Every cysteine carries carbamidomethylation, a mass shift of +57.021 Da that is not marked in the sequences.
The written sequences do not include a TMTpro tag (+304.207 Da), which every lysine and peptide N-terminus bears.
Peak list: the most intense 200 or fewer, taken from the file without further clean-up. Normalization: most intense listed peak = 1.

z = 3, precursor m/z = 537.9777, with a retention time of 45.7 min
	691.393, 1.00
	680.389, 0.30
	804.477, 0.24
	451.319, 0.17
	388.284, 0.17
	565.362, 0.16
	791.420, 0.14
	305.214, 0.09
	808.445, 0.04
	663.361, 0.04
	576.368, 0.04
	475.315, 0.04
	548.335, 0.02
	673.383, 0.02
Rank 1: IGTDIQDNK, probability 0.99
PTMs: only the fixed ones
Monoisotopic mass: 1610.9125 Da
Explained intensity: 93%
Source protein: Farnesyl pyrophosphate synthase (FDPS, P14324)
Location: 324-332
Neutral mass: 1610.911 Da
Stretches of unproven order: I1-G2
Ion assignments: whole tag (305.214); y(1) (451.319); b(2) (475.315); y(2)-NH3 (548.335); y(2) (565.362); b(3) (576.368); y(3)-NH3 (663.361); b(4)-H2O (673.383); y(3) (680.389); b(4) (691.393); y(4)-NH3 (791.420); b(5) (804.477); y(4) (808.445)

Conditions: organism=Homo sapiens. The sample: run type: fraction series; extract: whole proteome (no phospho-enrichment); tmt channels: vehicle (DMSO) or ALK inhibitor (AL1), monoculture or coculture with fibroblasts, 4 replicates each; fraction: 13. The digesting enzyme was trypsin. Source instrument: Q Exactive.